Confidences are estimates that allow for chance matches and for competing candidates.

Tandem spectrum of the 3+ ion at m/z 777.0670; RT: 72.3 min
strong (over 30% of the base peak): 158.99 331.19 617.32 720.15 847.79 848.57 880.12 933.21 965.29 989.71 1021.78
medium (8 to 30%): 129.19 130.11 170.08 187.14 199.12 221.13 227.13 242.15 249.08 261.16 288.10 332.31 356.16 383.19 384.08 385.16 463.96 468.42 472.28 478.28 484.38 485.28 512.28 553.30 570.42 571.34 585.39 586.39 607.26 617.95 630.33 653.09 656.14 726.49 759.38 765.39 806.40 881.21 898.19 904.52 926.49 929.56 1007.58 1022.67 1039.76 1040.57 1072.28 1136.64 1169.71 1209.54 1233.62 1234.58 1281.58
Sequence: WTLAVPGRGSDEVQILEM[Oxidation]PSK
Match probability: 99%
Modified residues: oxidation on M18
Chemical formula: C102H165N27O33S
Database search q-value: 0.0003
Protein match: Guanine nucleotide-binding protein subunit beta-like protein 1 (GNB1L, Q9BYB4)
Location: 128-148
Organism: Homo sapiens
Measured neutral mass: 2328.179 Da
Order taken from the database: P6-S10, D11-I15, P19-K21
Assignments: 880.12 y16++; 1021.78 y19++; 720.15 y6; 158.99 immonium W; 965.29 y18++; 331.19 y3; 929.56 y17++; 1072.28 y20++; 926.49 b17++; 288.10 b2; 607.26 y5; 653.09 y11++; 478.28 y4

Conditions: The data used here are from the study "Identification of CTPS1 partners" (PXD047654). Species: Homo sapiens. Sample conditions: strain: HEK293T; material: cells; extract: GFP-Trap immunoprecipitate, on-bead tryptic digest. The protein sample was treated with trypsin for digestion. Acquired on Orbitrap Fusion with HCD. Low-resolution MS/MS; allow 0.5 m/z on fragment masses.